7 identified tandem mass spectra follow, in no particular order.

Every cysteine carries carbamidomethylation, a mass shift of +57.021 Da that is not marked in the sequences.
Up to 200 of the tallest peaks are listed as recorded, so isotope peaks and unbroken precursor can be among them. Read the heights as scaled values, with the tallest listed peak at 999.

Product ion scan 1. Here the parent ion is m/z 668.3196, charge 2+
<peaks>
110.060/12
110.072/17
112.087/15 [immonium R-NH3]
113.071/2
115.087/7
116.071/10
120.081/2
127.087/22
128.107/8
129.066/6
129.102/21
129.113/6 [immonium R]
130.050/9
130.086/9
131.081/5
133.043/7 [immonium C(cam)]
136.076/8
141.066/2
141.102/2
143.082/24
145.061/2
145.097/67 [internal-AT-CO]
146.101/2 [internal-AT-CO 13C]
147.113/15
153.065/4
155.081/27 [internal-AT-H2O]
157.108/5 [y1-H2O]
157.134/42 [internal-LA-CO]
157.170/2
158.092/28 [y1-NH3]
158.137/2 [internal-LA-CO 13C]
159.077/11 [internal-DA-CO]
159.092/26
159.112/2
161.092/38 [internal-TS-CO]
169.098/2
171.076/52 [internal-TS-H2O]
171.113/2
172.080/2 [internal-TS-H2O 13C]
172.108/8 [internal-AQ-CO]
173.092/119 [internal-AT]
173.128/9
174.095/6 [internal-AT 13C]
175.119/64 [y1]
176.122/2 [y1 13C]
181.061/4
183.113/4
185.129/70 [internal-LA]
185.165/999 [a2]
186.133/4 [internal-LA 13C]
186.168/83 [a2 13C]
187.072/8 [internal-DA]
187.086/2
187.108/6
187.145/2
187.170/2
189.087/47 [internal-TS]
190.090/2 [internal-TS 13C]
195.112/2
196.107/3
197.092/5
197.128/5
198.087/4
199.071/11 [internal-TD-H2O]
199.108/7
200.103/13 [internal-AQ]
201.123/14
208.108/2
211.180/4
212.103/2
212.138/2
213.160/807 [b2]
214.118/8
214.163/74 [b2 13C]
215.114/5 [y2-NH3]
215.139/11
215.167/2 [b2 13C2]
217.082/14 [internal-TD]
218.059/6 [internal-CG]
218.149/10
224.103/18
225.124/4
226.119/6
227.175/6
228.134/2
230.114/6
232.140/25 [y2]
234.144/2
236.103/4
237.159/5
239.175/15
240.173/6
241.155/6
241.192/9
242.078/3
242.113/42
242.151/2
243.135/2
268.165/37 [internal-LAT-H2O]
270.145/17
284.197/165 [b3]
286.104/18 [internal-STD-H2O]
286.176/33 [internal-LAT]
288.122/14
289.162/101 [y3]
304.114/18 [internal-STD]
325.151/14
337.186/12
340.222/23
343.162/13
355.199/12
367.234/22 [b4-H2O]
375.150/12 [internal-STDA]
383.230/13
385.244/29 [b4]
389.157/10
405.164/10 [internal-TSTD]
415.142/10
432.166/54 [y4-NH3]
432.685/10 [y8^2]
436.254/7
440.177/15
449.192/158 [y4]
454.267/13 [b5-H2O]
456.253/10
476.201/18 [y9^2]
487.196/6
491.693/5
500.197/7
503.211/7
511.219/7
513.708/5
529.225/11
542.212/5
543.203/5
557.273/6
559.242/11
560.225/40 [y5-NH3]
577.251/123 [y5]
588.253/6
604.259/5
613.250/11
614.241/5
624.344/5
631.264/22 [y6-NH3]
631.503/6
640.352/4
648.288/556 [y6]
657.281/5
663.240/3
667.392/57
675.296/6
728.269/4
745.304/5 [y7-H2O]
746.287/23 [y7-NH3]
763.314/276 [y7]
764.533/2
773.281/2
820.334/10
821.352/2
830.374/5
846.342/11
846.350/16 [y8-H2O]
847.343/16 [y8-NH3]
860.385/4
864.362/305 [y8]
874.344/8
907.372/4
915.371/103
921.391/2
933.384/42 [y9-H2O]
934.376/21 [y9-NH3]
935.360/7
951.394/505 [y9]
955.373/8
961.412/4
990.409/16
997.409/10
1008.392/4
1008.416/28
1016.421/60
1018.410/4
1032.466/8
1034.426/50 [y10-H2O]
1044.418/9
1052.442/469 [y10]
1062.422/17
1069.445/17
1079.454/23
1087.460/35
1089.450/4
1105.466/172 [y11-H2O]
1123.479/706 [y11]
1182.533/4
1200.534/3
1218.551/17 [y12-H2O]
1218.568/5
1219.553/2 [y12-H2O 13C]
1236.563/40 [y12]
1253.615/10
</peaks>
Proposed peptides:
* VLATSTDAQCGGR [0.99]
Formula: C52H90N18O21S
Intensity explained: 84%
Bond coverage: 12 of 12
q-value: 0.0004

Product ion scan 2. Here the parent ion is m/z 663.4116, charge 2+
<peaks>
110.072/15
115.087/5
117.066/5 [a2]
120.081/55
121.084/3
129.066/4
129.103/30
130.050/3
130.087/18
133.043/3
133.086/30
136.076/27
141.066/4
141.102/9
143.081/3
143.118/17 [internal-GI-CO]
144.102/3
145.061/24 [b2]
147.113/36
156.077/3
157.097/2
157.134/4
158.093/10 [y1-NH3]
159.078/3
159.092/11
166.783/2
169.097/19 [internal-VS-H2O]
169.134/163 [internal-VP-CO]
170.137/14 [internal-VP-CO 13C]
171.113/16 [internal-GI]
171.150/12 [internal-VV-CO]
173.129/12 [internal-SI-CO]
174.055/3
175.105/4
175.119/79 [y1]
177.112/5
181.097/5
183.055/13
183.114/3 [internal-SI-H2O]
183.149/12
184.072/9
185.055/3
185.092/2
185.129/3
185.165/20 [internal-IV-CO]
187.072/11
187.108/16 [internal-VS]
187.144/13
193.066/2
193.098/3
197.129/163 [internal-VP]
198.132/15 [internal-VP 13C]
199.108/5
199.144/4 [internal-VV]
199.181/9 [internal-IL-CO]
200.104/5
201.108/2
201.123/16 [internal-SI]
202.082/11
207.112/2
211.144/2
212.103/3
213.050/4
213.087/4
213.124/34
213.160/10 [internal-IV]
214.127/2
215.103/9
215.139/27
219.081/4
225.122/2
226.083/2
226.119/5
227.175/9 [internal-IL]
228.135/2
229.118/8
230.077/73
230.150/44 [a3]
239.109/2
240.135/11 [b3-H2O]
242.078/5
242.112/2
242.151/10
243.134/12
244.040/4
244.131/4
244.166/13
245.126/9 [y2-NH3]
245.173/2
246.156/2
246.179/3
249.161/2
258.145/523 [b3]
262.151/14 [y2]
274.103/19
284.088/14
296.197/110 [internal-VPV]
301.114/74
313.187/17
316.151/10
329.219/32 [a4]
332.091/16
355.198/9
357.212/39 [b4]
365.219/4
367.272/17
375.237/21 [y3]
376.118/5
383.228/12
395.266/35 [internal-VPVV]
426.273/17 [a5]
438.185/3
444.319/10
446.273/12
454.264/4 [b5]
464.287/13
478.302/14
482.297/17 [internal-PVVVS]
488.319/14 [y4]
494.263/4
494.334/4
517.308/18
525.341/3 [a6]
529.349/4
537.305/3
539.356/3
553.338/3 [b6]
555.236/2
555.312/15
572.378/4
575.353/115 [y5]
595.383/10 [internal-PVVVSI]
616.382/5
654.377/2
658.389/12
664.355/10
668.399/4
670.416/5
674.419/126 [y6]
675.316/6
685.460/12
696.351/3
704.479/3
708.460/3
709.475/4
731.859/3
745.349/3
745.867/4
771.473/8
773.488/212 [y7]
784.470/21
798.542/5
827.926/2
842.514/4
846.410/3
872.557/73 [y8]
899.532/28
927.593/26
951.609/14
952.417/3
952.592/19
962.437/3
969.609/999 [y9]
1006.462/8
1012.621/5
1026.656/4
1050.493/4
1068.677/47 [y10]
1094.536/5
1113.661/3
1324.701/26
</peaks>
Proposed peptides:
* SGIVPVVVSILSR [0.99]
Formula: C60H108N16O17
Intensity explained: 72%
Bond coverage: 11 of 12
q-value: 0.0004

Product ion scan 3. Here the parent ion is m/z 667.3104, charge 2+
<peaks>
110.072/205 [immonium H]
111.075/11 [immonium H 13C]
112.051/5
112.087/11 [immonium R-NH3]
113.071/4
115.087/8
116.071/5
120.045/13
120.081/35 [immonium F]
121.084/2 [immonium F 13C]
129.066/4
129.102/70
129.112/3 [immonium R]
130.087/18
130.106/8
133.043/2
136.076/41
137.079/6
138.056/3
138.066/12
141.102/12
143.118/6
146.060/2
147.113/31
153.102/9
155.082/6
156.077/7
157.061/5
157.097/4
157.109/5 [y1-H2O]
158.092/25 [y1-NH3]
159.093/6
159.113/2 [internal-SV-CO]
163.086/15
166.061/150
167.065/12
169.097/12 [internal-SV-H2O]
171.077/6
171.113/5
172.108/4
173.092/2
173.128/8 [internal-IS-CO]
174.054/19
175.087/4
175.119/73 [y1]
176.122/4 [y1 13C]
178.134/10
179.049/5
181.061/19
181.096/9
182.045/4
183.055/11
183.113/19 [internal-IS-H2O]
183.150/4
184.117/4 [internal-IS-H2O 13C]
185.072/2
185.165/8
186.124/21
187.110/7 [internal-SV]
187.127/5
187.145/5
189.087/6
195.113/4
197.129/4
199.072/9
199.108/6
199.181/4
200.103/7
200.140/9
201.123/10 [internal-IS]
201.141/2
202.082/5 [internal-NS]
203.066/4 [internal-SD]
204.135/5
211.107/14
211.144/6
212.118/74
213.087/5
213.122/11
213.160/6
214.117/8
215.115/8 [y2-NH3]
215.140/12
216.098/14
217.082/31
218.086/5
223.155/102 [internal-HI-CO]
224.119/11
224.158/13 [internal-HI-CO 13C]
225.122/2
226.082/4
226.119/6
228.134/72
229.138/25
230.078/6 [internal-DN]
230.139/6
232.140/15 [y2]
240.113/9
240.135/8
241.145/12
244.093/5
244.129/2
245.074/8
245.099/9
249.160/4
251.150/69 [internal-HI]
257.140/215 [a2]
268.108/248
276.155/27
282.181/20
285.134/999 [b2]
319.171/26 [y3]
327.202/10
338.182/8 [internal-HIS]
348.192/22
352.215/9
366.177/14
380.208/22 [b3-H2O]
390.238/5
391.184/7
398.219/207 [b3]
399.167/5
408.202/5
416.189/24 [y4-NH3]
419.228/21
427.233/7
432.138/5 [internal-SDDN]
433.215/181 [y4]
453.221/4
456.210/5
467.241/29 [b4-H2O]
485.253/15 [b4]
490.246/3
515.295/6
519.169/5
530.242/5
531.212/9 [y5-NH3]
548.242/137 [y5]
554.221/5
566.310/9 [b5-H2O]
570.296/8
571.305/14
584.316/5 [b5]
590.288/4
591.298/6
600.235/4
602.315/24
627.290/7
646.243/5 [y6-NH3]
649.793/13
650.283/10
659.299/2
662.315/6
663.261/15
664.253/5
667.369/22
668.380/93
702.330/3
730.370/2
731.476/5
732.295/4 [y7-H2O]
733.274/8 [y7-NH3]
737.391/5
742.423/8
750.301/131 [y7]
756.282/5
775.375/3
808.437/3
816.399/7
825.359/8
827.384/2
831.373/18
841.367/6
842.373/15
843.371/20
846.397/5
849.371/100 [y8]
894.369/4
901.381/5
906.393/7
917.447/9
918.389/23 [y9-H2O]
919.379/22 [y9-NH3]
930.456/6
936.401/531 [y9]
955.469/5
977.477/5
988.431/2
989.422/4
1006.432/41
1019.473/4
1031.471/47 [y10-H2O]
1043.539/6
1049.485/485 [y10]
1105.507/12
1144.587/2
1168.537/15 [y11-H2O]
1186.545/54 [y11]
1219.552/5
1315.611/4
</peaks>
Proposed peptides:
* FHISVSDDNSGR [0.99]
Formula: C55H84N18O21
Intensity explained: 67%
Bond coverage: 10 of 11
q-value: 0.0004

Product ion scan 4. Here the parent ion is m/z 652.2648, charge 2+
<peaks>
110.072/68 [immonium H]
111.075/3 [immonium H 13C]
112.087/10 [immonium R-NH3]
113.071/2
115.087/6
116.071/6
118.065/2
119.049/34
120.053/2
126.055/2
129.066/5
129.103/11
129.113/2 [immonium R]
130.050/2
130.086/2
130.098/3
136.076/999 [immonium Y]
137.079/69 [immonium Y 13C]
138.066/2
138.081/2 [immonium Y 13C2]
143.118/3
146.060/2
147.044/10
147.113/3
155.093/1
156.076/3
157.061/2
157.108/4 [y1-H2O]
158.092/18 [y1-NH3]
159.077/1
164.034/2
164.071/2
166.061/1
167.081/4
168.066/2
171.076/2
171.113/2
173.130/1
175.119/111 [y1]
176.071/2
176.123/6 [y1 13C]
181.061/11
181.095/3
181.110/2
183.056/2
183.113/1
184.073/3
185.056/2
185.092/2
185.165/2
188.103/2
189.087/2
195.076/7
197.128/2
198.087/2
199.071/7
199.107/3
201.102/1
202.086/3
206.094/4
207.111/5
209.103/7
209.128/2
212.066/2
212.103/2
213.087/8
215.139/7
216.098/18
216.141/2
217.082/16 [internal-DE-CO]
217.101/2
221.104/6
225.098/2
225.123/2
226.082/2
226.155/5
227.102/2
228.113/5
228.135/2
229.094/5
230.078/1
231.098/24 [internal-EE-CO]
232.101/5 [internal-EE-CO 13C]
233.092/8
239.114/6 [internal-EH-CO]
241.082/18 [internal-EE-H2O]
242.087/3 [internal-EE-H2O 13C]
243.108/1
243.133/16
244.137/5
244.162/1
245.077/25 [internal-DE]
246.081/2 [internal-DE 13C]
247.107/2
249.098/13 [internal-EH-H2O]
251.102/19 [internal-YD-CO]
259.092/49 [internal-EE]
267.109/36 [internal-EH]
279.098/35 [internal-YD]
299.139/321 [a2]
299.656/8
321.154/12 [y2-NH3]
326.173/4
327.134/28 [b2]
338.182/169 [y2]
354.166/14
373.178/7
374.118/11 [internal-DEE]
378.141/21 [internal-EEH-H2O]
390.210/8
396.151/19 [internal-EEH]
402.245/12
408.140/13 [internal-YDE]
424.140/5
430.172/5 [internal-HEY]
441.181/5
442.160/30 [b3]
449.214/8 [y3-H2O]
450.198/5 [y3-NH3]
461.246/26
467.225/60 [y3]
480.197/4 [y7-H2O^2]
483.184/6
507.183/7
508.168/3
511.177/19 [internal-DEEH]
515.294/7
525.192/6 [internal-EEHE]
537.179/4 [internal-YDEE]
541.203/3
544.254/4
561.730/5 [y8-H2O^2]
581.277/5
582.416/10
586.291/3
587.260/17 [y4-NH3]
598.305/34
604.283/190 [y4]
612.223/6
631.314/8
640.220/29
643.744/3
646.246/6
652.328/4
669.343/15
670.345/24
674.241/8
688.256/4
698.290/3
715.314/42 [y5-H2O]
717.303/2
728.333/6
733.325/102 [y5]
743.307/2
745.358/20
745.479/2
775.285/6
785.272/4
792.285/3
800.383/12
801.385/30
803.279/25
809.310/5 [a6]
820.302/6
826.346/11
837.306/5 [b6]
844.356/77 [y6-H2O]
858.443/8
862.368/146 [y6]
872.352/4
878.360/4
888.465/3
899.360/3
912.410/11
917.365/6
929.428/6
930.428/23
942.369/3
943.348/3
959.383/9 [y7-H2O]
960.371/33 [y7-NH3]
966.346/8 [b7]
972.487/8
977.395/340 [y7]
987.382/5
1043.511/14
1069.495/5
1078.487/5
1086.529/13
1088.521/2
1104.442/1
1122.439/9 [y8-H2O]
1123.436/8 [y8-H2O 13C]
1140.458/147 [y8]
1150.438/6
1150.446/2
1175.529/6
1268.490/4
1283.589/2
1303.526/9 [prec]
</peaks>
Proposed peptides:
* YYDEEHEYR [0.99]
Formula: C58H74N14O21
Intensity explained: 80%
Bond coverage: 8 of 8
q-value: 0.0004

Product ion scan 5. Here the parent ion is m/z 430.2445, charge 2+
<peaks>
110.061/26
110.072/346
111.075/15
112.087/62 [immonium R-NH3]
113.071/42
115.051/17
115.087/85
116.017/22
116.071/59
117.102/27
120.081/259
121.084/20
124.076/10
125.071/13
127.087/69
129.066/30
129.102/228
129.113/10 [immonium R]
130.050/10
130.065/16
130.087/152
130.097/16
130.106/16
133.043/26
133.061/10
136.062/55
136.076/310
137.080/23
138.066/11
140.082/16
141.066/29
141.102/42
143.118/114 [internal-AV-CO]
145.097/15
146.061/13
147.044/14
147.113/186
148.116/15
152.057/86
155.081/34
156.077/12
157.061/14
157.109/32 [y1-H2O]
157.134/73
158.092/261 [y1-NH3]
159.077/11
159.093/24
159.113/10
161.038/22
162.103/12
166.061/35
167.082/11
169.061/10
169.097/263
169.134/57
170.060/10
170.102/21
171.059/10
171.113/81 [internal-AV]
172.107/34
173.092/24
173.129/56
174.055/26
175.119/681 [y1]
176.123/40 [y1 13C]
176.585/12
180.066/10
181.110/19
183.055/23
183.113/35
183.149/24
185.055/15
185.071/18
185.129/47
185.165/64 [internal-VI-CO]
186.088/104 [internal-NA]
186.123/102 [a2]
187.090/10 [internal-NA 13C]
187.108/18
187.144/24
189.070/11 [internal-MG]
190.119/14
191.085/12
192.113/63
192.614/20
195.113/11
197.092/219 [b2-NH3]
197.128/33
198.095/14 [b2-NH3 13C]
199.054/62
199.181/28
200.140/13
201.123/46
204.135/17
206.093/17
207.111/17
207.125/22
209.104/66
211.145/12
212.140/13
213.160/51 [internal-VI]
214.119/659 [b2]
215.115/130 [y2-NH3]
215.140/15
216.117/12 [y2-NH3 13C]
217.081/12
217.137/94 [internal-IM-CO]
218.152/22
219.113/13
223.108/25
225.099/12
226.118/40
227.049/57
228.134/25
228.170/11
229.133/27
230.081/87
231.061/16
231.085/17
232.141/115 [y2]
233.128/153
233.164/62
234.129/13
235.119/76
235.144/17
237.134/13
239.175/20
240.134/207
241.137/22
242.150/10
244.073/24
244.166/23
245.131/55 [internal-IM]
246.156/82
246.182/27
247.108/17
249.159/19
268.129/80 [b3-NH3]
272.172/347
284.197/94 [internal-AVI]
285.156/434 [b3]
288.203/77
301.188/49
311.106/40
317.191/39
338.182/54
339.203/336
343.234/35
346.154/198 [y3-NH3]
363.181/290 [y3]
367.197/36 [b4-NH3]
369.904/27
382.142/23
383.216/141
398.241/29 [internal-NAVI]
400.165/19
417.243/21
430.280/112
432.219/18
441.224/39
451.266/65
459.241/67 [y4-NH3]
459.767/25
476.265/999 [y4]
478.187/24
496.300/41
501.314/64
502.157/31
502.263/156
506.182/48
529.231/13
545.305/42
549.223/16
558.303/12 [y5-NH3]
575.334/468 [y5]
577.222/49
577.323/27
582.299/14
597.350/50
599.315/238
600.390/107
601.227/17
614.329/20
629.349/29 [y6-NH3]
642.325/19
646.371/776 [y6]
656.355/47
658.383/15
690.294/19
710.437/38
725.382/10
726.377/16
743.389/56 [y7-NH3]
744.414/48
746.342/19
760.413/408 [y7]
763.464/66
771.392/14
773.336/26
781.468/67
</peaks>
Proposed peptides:
* VNAVIMGR [0.99]
Formula: C36H66N12O10S
Intensity explained: 47%
Bond coverage: 7 of 7
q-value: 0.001

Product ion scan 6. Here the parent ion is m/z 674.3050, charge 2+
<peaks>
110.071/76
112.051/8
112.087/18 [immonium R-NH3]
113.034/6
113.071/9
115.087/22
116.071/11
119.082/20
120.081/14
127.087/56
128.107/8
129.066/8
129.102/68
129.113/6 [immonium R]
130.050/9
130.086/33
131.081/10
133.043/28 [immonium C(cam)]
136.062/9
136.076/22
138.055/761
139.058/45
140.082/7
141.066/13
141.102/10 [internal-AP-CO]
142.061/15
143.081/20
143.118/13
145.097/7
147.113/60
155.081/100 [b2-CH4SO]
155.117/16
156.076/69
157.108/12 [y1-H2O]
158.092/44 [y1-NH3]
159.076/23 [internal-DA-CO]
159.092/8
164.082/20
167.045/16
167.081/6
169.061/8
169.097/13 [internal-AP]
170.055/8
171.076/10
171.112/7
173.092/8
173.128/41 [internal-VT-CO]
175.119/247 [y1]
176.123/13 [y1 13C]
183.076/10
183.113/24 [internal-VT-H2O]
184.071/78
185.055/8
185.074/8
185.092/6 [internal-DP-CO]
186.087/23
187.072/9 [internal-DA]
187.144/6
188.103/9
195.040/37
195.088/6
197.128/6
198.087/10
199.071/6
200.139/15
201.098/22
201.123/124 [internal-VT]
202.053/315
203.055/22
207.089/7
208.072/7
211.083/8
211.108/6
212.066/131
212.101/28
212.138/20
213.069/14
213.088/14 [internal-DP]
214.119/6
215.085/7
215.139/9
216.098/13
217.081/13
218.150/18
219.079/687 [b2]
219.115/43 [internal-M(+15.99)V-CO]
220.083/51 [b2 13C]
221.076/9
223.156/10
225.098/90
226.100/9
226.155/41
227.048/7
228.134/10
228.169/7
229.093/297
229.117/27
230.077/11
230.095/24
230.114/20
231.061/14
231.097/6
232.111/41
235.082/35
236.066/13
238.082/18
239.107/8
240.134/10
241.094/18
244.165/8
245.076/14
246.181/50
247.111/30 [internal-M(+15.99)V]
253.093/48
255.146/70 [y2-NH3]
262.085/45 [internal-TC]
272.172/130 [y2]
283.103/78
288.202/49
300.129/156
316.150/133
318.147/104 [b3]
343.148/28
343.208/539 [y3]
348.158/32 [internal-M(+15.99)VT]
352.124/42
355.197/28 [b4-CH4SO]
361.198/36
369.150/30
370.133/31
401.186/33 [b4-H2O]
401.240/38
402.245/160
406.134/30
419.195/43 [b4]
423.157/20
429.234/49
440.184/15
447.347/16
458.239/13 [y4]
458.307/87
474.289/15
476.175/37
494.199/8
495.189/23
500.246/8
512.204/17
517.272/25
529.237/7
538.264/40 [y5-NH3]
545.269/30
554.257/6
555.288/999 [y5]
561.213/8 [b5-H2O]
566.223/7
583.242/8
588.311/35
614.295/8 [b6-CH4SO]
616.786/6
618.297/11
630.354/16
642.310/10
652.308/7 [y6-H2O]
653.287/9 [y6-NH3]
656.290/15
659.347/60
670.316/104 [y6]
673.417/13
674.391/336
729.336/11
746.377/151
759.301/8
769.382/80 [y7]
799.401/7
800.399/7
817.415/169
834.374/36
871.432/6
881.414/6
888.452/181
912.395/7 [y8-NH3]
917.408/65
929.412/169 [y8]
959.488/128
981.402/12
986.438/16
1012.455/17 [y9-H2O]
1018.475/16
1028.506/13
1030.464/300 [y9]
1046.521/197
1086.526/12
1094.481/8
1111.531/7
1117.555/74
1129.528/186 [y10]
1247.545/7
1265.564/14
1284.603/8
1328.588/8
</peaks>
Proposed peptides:
* AM(+15.99)VTCVDPDAPR [0.99]
Formula: C54H90N16O20S2
Intensity explained: 43%
Bond coverage: 10 of 11
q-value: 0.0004

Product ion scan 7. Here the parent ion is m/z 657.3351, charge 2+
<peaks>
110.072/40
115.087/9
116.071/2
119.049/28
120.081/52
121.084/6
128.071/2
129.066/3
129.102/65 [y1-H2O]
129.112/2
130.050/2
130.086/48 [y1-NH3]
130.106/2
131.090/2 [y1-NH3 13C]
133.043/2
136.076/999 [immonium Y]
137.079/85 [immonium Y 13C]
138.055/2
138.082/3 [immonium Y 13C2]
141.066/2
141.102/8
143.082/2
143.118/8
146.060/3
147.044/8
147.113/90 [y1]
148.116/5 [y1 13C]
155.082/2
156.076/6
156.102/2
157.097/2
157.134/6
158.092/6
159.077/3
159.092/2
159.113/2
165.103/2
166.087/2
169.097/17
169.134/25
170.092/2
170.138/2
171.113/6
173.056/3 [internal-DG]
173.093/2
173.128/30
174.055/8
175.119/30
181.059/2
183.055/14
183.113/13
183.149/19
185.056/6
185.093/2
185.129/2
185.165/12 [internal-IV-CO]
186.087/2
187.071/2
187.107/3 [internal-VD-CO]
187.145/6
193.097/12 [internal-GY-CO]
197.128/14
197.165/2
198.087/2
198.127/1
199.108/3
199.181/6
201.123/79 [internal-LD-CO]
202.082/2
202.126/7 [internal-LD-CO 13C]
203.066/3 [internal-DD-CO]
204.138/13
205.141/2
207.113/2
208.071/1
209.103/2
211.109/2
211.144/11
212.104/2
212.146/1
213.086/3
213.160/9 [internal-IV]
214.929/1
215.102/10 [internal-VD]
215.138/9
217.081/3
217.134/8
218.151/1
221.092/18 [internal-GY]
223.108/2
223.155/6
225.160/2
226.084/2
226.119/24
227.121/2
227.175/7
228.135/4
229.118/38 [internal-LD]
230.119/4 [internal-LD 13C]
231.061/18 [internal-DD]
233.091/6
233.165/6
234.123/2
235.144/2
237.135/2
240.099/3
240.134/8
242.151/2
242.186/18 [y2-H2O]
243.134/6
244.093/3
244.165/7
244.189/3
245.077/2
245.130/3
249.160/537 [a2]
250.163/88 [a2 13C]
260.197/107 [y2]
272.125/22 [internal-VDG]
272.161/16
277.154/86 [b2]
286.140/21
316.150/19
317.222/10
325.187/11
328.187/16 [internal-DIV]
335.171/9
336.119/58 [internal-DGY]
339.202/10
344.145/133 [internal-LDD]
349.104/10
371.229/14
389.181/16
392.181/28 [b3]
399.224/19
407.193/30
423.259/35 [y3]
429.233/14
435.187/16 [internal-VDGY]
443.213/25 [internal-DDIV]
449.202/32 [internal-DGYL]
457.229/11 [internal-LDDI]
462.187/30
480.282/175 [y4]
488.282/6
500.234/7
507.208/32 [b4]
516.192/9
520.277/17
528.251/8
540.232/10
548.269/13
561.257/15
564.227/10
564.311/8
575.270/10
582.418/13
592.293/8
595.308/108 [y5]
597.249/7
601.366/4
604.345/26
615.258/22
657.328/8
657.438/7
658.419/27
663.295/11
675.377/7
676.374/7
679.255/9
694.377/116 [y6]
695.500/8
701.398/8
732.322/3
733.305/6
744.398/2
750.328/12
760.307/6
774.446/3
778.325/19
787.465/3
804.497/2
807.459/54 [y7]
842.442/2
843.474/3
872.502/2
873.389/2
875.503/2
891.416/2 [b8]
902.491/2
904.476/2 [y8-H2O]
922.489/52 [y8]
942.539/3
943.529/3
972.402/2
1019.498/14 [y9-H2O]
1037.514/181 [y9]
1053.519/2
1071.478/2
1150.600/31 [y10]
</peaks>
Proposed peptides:
* YLDDIVDGYLK [0.99]
Formula: C61H92N12O20
Intensity explained: 74%
Bond coverage: 10 of 10
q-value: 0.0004

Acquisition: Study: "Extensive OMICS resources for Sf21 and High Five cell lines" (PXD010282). Species listed for the study: Spodoptera frugiperda and Trichoplusia ni. Enzyme used for proteolysis: trypsin. The peak lists were processed by MaxQuant, which moves fragments of known charge to their 1+ m/z.